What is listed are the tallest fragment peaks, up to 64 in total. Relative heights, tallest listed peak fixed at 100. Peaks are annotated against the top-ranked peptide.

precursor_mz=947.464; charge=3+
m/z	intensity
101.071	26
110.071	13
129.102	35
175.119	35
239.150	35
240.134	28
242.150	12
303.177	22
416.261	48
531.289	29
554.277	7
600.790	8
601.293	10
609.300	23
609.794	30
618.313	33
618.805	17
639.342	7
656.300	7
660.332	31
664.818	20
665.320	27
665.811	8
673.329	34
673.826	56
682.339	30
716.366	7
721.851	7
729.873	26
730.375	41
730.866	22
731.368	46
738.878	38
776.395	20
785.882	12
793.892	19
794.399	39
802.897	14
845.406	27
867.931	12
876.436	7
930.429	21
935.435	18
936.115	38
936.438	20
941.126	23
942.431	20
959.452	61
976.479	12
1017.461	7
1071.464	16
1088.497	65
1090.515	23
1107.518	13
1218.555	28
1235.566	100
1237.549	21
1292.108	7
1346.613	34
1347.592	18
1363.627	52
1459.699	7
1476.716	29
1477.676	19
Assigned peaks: y1 at 175.119 | y2 at 303.177 | y3 at 416.261 | y4 at 531.289 | y5 at 660.332 | y6 at 731.368 | y7 at 845.406 | y8 at 959.452 | y9 at 1088.497 | y10 at 1235.566 | y11 at 1363.627 | y12 at 1476.716 | y22++ at 1292.108 | b10++ at 554.277 | b11++ at 618.313 | b12++ at 682.339 | b13++ at 738.878 | b14++ at 802.897 | b15++ at 876.436 | b19++ at 1090.515 | y8-NH3 at 942.431 | y9-NH3 at 1071.464 | y10-NH3 at 1218.555 | y11-NH3 at 1346.613 | y12-NH3 at 1459.699 | b2-H2O at 239.150 | b2-NH3 at 240.134 | b6-NH3 at 639.342 | b7-NH3 at 776.395 | b9-NH3 at 976.479 | b11-H2O++ at 609.300 | b11-NH3++ at 609.794 | b12-H2O++ at 673.329 | b12-NH3++ at 673.826 | b13-H2O++ at 729.873 | b13-NH3++ at 730.375 | b14-H2O++ at 793.892 | b14-NH3++ at 794.399 | b15-NH3++ at 867.931 | a1 at 101.071 | prec-H2O+++ at 941.126 | internal QL at 242.150 | Imm-H at 110.071
Peptide candidates:
  QKGTQLHEANQQLQFENNAEDLQR via the M+1 peak [90%]
Mods: none; Formula: C118H187N39O43; Bond coverage: 15 of 23; Protein match: Spectrin alpha chain, erythrocytic 1 (SPTA1, P02549); Residues: 678-701; Protein's organism: Homo sapiens; Measured neutral mass: 2839.370 Da (M+1 peak)

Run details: The sample comes from Homo sapiens. CD34+ peripheral blood cells expanded and differentiated to CFU-E, growth-factor deprived, lysed in RIPA buffer; whole-cell lysate digested, fractionated, label-free LC-MS/MS on Q Exactive; proteomic ruler copy numbers. The sample: strain: primary erythroid progenitor (CFU-E) cells; material: whole cell lysate; clinical group: healthy donor; treatment: unstimulated, growth factor deprived; method: label-free LC-MS/MS, Q Exactive. Digestion protease: trypsin. Precursors were fragmented using HCD.